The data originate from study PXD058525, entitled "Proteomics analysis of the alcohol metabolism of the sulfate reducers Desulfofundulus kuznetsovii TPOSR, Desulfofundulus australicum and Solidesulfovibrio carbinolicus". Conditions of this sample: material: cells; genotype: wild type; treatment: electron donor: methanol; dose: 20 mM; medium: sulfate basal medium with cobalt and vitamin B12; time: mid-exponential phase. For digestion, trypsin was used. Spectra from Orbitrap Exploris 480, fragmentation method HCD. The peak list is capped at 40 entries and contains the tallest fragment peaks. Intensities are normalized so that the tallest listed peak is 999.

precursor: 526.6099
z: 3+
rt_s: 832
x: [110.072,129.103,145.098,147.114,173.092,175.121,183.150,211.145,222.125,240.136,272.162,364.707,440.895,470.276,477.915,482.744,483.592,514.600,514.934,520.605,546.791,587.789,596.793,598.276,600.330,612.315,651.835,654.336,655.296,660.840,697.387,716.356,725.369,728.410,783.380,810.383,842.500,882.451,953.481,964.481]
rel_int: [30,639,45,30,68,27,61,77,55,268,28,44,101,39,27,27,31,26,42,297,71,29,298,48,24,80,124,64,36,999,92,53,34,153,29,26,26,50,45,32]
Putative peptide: EKPMKGEVIAVGPGK, carrying a calcium ion in place of two protons (+37.947 Da) at an undetermined site [0.40]
Ion assignments: [(147.114, "y1"), (964.481, "y10"), (482.744, "y10^2"), (546.791, "y11^2"), (612.315, "y12^2"), (660.840, "y13^2"), (440.895, "y13^3"), (483.592, "y14^3"), (716.356, "b14^2"), (129.103, "y1-18"), (651.835, "y13-18^2"), (240.136, "b2-18"), (654.336, "b6-17"), (520.605, "parent-18^3")]